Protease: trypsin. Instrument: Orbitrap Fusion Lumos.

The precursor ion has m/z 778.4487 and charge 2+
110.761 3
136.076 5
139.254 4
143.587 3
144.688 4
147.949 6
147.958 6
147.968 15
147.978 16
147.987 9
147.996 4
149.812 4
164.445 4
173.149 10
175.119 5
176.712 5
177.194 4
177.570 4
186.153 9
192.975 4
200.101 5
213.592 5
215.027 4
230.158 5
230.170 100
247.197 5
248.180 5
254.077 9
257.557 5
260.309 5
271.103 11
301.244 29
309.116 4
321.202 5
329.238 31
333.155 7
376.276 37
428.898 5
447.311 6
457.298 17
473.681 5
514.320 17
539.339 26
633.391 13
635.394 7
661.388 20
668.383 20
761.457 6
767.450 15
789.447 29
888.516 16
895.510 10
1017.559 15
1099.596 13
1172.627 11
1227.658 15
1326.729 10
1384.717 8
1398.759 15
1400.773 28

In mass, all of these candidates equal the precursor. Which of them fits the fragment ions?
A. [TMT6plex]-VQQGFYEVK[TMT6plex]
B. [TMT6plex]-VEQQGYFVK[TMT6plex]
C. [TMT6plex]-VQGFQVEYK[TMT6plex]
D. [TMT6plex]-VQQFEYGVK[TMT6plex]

Choice C, [TMT6plex]-VQGFQVEYK[TMT6plex].

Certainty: confident
Assigned peaks:
* 136.076 = imm. Y
* 230.170 = intact tag
* 301.244 = a1
* 329.238 = b1
* 333.155 = internal-QGF
* 376.276 = y1
* 457.298 = b2
* 514.320 = b3
* 539.339 = y2
* 633.391 = a4
* 661.388 = b4
* 668.383 = y3
* 761.457 = a5
* 767.450 = y4
* 789.447 = b5
* 888.516 = b6
* 895.510 = y5
* 1017.559 = b7
* 1099.596 = y7
* 1227.658 = y8